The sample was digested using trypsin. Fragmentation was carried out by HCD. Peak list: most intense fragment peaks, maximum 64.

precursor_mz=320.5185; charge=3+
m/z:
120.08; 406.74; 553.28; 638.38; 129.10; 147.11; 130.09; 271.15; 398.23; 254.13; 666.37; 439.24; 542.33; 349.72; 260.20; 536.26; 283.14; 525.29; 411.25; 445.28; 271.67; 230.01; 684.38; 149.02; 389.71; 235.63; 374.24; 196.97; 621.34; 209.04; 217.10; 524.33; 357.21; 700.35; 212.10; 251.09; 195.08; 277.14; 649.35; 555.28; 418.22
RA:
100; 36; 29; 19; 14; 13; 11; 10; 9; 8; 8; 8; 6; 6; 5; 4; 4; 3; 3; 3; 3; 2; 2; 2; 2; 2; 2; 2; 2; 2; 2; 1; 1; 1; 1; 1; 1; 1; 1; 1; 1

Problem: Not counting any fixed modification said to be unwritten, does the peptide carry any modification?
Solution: Negative.

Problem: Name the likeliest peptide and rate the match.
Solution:
  FNRPANLK: confident, 99%

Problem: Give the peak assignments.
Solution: Imm-F (120.08), y1-H2O (129.10), y1-NH3 (130.09), y1 (147.11), y2 (260.20), internal NR (271.15), y5(2+) (271.67), internal PAN (283.14), y6(2+) (349.72), y3-NH3 (357.21), y3 (374.24), y7-NH3(2+) (398.23), y7(2+) (406.74), b3 (418.22), internal NRPA (439.24), y4 (445.28), y5 (542.33), b6 (700.35)

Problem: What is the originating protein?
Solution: B-cell CLL/lymphoma 6 member B protein (BCL6B, Q8N143), residues 365 to 372; number of other genes with the same peptide: 1.